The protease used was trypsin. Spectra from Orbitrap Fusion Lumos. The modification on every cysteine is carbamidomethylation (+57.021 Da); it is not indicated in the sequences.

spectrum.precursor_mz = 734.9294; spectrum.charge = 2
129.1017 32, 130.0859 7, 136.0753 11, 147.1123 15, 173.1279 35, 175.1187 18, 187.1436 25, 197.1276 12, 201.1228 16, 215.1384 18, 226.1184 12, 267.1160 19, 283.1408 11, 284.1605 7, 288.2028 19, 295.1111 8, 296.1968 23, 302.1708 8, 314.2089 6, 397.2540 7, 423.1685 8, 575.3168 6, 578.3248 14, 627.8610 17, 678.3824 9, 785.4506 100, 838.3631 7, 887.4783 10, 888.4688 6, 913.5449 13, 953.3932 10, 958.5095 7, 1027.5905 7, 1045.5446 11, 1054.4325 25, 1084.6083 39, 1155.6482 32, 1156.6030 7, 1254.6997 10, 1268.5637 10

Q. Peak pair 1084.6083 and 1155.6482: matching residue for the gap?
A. The residue matching the gap of 71.0399 is alanine (A), residue mass 71.0371.

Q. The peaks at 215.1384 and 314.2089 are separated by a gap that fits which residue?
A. The interval measures 99.0705 and matches valine (V), residue mass 99.0684.

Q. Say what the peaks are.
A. {"y1+ +R": 175.1187, "y2+ +I": 288.2028, "y5+ +TGE": 575.3168, "y7+ +PI": 785.4506, "y8+ +K": 913.5449, "y9+ +N": 1027.5905, "y10+ +G": 1084.6083, "y11+ +A": 1155.6482, "y11++": 578.3248, "y12++ +V": 627.8610, "y13++ +T": 678.3824, "b2+ +LT": 215.1384, "b3+ +V": 314.2089, "b2-H2O+": 197.1276, "b3-H2O+": 296.1968, "a2+": 187.1436, "TV-CO internal": 173.1279, "TV internal": 201.1228}

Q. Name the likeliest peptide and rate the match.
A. LTVAGNKPITGEIR
Certainty: near certain

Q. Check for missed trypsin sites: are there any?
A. No site was missed.

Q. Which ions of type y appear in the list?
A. y1, y2, y5, y7, y8, y9, y10, y11, y12 and y13.

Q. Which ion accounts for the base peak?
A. What appears at m/z 785.4506 is y7+, namely the last 7 residues (PITGEIR), charge 1+.